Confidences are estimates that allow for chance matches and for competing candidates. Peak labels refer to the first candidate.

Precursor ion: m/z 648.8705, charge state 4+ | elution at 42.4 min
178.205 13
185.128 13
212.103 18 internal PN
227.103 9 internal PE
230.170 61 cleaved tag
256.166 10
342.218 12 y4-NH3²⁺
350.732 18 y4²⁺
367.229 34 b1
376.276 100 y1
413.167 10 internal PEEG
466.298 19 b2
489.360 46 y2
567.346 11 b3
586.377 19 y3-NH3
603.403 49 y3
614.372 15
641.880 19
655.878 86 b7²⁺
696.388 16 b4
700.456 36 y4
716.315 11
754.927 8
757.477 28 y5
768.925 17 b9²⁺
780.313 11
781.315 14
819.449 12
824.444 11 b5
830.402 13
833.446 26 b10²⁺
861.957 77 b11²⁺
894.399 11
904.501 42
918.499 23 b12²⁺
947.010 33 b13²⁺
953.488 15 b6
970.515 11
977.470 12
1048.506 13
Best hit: (+229.16)-HVTEQEK(+229.16)PEEGLGPNIK(+229.16)
Confidence: very strong
Modifications: a TMT 6/10/11-plex tag on the N-terminus, a TMT 6/10/11-plex tag on K7 and a TMT 6/10/11-plex tag on K17; Formula: C106[13C]12H193N26[15N]3O35; Monoisotopic mass: 2591.4528 Da; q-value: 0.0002; From protein: Dolichyl-diphosphooligosaccharide--protein glycosyltransferase subunit STT3B (Stt3b, Q3TDQ1); Position in protein: 517-533; Observed mass: 2591.453 Da; Order taken from the database: P8-E9

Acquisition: Sample species: Mus musculus. Sample details: run type: fraction series; material: liver; genotype: Hlcs floxed; time: 24 h fasted; tmt mix: eGFP-injected control and iCre-injected Hlcs liver knockout; fraction: 13. Peptides were generated by digestion with trypsin. Spectra were recorded on Orbitrap Fusion Lumos using HCD fragmentation.